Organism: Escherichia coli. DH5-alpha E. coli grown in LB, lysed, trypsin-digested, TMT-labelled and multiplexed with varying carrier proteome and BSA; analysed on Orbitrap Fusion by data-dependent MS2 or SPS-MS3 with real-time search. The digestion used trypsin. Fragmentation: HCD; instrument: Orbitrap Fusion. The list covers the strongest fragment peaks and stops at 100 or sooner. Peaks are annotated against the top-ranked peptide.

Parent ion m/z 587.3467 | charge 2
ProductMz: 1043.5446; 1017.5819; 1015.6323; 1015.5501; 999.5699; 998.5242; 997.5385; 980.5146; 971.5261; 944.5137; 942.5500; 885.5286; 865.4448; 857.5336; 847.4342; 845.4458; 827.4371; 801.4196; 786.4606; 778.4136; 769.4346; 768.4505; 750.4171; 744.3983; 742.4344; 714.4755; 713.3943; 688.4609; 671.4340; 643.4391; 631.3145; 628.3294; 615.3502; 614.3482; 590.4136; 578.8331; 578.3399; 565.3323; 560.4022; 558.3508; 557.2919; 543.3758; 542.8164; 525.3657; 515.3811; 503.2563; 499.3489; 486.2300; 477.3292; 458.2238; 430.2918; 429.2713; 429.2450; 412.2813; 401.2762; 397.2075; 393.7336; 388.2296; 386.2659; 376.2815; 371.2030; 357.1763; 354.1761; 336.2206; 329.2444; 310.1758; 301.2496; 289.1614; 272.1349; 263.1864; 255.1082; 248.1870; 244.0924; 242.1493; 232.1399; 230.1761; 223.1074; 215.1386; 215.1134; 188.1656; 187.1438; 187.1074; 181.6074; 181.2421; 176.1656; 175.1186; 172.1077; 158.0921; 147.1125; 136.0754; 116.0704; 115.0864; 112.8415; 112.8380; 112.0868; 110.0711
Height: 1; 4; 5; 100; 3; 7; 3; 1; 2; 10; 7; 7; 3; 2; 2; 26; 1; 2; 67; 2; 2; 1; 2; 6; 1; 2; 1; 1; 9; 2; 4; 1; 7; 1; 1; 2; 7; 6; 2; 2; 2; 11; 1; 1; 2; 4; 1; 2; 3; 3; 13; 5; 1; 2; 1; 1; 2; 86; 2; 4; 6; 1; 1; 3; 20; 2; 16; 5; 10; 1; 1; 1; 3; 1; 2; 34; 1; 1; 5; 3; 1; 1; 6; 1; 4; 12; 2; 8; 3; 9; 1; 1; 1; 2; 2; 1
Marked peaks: y1 +R at 175.12; y2 +G at 232.14; y3 +G at 289.16; y4 +V at 388.23; y5 +D at 503.26; y6 +Q at 631.31; y7 +L at 744.40; y8 +T at 845.45; b1 +(+229.16)-V at 329.24; b2 +T at 430.29; b3 +L at 543.38; b4 +Q at 671.43; b5 +D at 786.46; b6 +V at 885.53; b7 +G at 942.55; b8 +G at 999.57; y1-NH3 at 158.09; y2-NH3 at 215.11; y3-NH3 at 272.13; y4-NH3 at 371.20; y5-NH3 at 486.23; y8-H2O at 827.44; b2-H2O at 412.28; b3-H2O at 525.37; b5-H2O at 768.45; b5-NH3 at 769.43; a1 at 301.25; a3 at 515.38; a4 at 643.44; a6 at 857.53; precursor-H2O 2+ at 578.34; precursor-NH3 2+ at 578.83; internal-TL-CO at 187.14; internal-TL at 215.14; internal-LQ at 242.15; internal-QD at 244.09; internal-LQD at 357.18; internal-TLQD at 458.22; Imm-R-NH3 at 112.09
Best hit: (+229.16)-VTLQDVGGR - 0.99
Modified residues: a TMT 6/10/11-plex tag on the N-terminus | Monoisotopic mass: 1172.6716 Da | Cleavages seen: 8 of 8 | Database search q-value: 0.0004 | Residues whose order the peaks leave open: none